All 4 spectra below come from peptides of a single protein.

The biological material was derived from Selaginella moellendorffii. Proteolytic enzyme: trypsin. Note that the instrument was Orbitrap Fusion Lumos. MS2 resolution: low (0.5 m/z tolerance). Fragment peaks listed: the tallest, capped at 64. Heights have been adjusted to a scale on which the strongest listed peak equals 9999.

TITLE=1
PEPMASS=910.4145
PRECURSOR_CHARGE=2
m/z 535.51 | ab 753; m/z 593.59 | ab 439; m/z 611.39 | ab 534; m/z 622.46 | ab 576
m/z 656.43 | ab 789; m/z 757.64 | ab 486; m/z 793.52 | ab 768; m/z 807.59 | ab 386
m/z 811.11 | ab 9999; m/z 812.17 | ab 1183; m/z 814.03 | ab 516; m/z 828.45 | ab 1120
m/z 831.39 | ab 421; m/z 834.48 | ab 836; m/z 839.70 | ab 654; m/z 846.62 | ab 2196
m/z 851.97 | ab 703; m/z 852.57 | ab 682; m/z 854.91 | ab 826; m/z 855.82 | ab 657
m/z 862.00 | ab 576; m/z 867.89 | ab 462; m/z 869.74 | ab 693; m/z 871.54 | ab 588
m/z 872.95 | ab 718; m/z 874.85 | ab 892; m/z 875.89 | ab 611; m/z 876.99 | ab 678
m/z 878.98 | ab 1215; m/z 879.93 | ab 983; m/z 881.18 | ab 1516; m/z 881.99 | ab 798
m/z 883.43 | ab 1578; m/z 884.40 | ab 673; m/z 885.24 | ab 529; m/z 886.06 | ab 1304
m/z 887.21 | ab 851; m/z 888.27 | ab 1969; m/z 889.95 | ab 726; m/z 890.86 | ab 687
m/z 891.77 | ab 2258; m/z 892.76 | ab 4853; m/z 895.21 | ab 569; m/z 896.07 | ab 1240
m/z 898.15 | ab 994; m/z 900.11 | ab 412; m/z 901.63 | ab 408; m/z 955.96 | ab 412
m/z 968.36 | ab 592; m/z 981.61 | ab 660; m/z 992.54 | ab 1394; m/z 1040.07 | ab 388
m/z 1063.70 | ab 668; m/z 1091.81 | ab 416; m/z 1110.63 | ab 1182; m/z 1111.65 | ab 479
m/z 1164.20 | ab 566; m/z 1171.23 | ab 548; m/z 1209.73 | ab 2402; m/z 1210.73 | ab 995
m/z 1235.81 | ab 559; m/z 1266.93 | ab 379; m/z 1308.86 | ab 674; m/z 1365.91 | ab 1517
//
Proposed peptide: GAAPSAGVVEEETSSGEDK
P(correct): 99%
Assignments:
- 811.11: y16++
- 1209.73: y11+
- 846.62: y17++
- 1365.91: y13+
- 1110.63: y10+
- 1210.73: y11+ M+1
- 834.48: y8-H2O+
- 535.51: y5+
- 852.57: y8+
- 1308.86: y12+
- 981.61: y9+
- 839.70: b10+
- 622.46: y6+
- 611.39: b8+
- 1111.65: y10+ M+1
- 593.59: b8-H2O+

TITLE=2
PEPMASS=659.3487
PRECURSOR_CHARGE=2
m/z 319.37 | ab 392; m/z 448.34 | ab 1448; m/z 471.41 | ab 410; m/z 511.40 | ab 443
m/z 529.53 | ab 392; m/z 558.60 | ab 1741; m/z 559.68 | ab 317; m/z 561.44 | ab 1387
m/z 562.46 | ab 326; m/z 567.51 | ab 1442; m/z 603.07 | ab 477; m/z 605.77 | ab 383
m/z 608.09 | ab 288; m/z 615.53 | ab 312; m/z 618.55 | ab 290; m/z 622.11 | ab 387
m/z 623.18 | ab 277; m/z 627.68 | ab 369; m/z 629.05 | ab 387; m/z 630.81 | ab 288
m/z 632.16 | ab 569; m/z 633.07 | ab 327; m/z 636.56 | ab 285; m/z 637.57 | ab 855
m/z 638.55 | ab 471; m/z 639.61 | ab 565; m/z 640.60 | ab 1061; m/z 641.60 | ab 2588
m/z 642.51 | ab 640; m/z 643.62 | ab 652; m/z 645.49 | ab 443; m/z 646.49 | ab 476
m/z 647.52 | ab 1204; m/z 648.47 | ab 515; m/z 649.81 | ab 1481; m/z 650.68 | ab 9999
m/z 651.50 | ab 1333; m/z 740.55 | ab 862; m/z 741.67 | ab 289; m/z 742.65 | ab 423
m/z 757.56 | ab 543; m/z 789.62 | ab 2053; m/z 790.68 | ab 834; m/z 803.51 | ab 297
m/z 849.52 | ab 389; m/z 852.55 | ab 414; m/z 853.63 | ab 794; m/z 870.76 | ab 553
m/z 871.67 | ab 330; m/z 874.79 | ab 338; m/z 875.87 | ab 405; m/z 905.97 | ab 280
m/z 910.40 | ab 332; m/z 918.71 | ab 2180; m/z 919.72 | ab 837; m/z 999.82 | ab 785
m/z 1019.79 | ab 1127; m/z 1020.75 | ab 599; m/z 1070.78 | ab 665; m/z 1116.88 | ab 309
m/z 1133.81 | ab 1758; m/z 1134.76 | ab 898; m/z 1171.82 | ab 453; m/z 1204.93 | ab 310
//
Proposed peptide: LANTEEVLEATK
P(correct): 99%
Assignments:
- 650.68: precursor-H2O++
- 918.71: y8+
- 789.62: y7+
- 1133.81: y10+
- 558.60: y10-H2O++
- 448.34: y4+
- 567.51: y10++
- 561.44: y5+
- 1019.79: y9+
- 640.60: b6-H2O+
- 1134.76: y10+ M+1
- 740.55: b7-NH3+
- 919.72: y8+ M+1
- 790.68: y7+ M+1
- 853.63: b8-NH3+
- 999.82: b9+
- 1070.78: b10+
- 643.62: y6-NH3+
- 1020.75: y9+ M+1
- 870.76: b8+
- 757.56: b7+
- 603.07: y11++
- 1171.82: b11+
- 511.40: b5-H2O+
- 529.53: b5+
- 319.37: y3+
- 871.67: b8+ M+1
- 562.46: y5+ M+1
- 1204.93: y11+
- 741.67: b7-NH3+ M+1

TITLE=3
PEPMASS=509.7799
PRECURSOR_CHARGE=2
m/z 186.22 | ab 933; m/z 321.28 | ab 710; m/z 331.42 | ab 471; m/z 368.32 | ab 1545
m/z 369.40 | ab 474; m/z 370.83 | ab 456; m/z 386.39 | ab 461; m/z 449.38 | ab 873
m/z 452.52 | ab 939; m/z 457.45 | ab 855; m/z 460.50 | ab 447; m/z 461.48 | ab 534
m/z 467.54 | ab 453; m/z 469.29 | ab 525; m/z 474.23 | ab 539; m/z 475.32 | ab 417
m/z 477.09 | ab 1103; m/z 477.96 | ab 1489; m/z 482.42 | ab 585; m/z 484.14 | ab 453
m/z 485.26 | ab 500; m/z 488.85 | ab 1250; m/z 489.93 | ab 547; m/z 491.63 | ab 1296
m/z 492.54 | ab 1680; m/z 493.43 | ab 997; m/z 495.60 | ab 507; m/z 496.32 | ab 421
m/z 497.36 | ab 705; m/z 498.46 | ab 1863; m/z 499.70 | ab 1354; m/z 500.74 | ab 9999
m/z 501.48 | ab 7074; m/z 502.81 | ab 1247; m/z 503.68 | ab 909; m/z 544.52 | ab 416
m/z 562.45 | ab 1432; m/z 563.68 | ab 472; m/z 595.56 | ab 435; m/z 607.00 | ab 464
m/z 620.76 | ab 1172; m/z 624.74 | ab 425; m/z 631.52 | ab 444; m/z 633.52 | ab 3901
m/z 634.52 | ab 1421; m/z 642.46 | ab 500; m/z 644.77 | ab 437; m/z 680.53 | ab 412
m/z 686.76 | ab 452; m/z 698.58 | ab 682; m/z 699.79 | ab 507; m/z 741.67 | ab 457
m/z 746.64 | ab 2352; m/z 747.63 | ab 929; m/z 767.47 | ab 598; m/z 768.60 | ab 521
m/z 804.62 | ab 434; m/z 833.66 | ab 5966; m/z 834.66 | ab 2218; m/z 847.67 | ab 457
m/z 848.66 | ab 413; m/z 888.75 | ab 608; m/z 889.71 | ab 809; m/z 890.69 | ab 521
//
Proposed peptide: NASIALQSSK
P(correct): 99%
Assignments:
- 500.74: precursor-H2O++
- 833.66: y8+
- 633.52: y6+
- 746.64: y7+
- 834.66: y8+ M+1
- 368.32: b4-H2O+
- 562.45: y5+
- 634.52: y6+ M+1
- 186.22: b2+
- 747.63: y7+ M+1
- 449.38: y4+
- 457.45: b5+
- 321.28: y3+
- 698.58: b7+
- 767.47: b8-H2O+
- 386.39: b4+
- 544.52: y5-H2O+
- 680.53: b7-H2O+

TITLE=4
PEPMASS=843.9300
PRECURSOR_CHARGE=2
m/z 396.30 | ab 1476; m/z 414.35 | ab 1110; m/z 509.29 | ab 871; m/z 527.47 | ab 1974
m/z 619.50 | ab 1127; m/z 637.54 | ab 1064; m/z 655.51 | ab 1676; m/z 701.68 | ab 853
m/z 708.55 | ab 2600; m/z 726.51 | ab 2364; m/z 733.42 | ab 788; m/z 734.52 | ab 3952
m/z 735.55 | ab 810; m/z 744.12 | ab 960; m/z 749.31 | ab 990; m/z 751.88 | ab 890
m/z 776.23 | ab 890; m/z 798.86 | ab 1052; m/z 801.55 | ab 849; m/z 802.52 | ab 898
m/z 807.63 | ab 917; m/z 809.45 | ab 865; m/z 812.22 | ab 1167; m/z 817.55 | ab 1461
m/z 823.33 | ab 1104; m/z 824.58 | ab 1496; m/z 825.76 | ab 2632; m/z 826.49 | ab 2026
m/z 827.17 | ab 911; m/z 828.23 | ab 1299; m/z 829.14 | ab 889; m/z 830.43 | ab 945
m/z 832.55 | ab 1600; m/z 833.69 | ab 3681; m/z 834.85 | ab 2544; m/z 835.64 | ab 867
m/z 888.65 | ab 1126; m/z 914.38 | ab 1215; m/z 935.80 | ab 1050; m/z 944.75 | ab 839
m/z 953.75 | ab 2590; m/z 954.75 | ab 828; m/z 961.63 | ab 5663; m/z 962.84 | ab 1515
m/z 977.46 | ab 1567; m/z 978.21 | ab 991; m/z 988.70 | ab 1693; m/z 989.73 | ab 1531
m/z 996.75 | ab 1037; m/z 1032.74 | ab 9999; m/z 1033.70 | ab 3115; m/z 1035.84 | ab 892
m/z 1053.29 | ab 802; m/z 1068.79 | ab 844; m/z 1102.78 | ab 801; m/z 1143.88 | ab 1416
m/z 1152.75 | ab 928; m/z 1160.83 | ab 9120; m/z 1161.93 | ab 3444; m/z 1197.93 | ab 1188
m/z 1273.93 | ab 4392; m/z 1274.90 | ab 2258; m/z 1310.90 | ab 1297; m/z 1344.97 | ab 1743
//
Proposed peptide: EAAAALQAQVDELTEK
P(correct): 99%
Assignments:
- 1032.74: y9+
- 1160.83: y10+
- 961.63: y8+
- 1273.93: y11+
- 734.52: y6+
- 833.69: y7+
- 1161.93: y10+ M+1
- 1033.70: y9+ M+1
- 708.55: b8-H2O+ or y13++
- 953.75: b10+
- 834.85: y7+ M+1
- 726.51: b8+
- 1274.90: y11+ M+1
- 527.47: b6+
- 1344.97: y12+
- 655.51: b7+
- 396.30: b5-H2O+
- 1310.90: b13+
- 619.50: y5+
- 414.35: b5+
- 637.54: b7-H2O+
- 744.12: y14++
- 1068.79: b11+
- 954.75: b10+ M+1
- 735.55: y6+ M+1

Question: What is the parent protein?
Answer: Uncharacterized protein (SELMODRAFT_425597, D8STM0).

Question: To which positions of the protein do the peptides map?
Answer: NASIALQSSK (129-138), EAAAALQAQVDELTEK (139-154), LANTEEVLEATK (840-851), GAAPSAGVVEEETSSGEDK (1016-1034).

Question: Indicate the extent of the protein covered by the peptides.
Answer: They cover 57 of 1070 residues (5%).